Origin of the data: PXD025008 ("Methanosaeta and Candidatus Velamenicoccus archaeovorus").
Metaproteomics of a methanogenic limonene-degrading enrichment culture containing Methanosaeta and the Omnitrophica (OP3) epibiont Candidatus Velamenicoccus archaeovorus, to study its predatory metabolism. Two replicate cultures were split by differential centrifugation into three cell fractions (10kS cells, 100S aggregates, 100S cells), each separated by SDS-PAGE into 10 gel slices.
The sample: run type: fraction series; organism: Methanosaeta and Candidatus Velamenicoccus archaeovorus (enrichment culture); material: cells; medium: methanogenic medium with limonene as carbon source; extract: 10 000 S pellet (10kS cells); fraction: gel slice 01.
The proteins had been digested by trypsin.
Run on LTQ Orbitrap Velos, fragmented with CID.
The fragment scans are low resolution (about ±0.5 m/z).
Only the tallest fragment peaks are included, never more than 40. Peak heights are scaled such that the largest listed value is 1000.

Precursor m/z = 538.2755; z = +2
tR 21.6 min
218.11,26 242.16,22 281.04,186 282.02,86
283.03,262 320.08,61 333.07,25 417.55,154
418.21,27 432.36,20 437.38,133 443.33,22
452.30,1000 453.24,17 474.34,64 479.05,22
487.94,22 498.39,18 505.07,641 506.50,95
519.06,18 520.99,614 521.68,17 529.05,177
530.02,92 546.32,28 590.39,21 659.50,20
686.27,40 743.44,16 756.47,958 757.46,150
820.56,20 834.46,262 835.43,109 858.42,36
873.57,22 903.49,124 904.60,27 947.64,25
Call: TAM(ox)PLNVDAK
ID confidence: secure
Elemental formula: C45H78N12O16S | Calculated mass: 1074.5379 Da | Precursor error: -1.4 ppm | Share of listed intensity explained: 47% | Precursor neutral mass: 1074.536 Da | Stretches of unproven order: P4-L5, A9-K10
Marked peaks: y2 = 218.11, b3 = 320.08, y3 = 333.07, y4 = 432.36, y8-H2O²⁺ = 443.33, y8²⁺ = 452.30, y9²⁺ = 487.94, parent-H2O²⁺ = 529.05, y5 = 546.32, b7 = 743.44, y7 = 756.47, y7 isotope = 757.46, b8 = 858.42, y8 = 903.49, y8 isotope = 904.60